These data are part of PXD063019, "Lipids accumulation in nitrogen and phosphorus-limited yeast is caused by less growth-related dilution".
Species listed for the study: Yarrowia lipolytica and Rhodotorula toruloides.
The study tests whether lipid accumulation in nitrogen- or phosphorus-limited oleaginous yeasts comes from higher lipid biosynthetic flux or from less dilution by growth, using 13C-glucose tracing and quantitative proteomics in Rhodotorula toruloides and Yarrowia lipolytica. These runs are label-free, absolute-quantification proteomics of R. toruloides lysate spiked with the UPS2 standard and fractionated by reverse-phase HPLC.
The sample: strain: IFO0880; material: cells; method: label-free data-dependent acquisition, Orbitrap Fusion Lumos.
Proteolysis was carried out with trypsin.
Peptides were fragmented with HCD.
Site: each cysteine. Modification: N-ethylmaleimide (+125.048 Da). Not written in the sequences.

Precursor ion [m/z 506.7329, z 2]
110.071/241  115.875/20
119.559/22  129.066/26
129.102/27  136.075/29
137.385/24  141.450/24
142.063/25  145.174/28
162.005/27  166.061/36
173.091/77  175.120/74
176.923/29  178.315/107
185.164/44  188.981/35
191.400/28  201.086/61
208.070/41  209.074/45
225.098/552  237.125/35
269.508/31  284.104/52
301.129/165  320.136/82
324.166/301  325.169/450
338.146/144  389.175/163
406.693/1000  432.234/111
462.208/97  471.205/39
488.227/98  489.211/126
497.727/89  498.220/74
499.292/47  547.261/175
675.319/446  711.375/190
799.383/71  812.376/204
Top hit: AEHQDAWR
Match confidence: 98%
Chemical formula: C43H61N15O14
Calculated monoisotopic mass: 1011.4522 Da
Explained intensity: 49%
Backbone bonds with an ion: 5 of 7
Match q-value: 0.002
Neutral mass: 1011.451 Da
Peptide ends: one end was not made by the enzyme
Stretches of unproven order: A1-E2, A6-W7
Ion assignments:
406.693 → y6^2
675.319 → y5
110.071 → imm. H
812.376 → y6
547.261 → y4
338.146 → b3
432.234 → y3
462.208 → y7-H2O^2
497.727 → precursor-H2O^2
320.136 → b3-H2O
173.091 → a2
498.220 → precursor-NH3^2
175.120 → y1
201.086 → b2